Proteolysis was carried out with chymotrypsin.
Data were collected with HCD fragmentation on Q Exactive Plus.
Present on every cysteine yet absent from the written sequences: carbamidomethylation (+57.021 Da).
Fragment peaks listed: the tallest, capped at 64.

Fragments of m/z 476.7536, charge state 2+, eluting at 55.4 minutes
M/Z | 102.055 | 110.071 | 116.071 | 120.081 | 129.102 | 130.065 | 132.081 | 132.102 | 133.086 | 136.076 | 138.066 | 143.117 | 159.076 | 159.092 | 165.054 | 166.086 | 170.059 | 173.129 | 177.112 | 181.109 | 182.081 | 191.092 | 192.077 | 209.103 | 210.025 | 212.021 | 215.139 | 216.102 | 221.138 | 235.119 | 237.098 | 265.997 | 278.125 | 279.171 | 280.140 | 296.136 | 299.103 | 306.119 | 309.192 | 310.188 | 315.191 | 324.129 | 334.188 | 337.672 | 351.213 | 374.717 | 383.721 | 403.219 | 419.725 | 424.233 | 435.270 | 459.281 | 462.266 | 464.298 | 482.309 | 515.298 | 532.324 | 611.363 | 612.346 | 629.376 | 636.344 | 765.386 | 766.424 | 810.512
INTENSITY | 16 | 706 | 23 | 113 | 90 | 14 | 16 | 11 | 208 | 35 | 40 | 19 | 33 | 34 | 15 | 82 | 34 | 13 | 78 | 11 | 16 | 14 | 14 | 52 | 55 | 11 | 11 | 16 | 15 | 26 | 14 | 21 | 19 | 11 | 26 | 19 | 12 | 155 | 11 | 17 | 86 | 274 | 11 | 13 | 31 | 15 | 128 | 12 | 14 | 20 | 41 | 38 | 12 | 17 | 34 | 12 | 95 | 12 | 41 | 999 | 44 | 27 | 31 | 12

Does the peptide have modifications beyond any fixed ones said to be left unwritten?
The answer is no.

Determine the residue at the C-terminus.
F, phenylalanine.

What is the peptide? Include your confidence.
- DAHPPRLF (99%)

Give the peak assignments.
immonium H (110.071); immonium F (120.081); a2 (159.076); y1 (166.086); AH-CO internal (181.109); AH internal (209.103); HP internal (235.119); y2 (279.171); a3 (296.136); b3-H2O (306.119); y5^2 (315.191); b3 (324.129); b6^2 (337.672); PPR internal (351.213); y6^2 (383.721); y3 (435.270); PPRL internal (464.298); y4-NH3 (515.298); y4 (532.324); y5-NH3 (612.346); y5 (629.376)